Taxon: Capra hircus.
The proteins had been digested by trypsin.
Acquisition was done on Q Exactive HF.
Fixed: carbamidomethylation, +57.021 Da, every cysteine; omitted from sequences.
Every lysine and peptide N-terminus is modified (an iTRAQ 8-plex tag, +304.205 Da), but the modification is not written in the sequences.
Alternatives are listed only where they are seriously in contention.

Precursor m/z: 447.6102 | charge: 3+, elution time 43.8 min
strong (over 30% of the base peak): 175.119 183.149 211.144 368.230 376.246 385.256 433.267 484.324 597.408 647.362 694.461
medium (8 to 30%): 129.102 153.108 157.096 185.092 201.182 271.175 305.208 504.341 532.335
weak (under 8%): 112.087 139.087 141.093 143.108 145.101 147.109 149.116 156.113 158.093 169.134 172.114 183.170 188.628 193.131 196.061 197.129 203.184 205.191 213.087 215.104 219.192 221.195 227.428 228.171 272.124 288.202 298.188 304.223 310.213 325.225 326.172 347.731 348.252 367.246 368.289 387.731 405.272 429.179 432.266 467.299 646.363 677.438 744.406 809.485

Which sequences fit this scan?
AGVDPLVPLR (high)

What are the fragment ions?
{"immonium R-NH3": 112.087, "int(GV-CO)": 129.102, "int(GV)": 157.096, "y1-NH3": 158.093, "int(VP-CO)": 169.134, "y1": 175.119, "int(PL-CO)": 183.149, "int(DP-CO)": 185.092, "y3^2+": 193.131, "int(VP)": 197.129, "int(PL)": 211.144, "int(DP)": 213.087, "int(VD)": 215.104, "y2-NH3": 271.175, "int(GVD)": 272.124, "y2": 288.202, "int(PLV)": 310.213, "int(DPL)": 326.172, "y6^2+": 347.731, "a1": 348.252, "y3-H2O": 367.246, "y3-NH3": 368.230, "b1": 376.246, "y3": 385.256, "a2": 405.272, "b2": 433.267, "y4-NH3": 467.299, "y4": 484.324, "a3": 504.341, "b3": 532.335, "y5": 597.408, "b4": 647.362, "y6-NH3": 677.438, "y6": 694.461, "b5": 744.406, "y7": 809.485}

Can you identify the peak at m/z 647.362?
The m/z 647.362 peak is b4, meaning the first 4 residues (AGVD), charge 1+.

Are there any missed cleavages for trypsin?
No site was missed.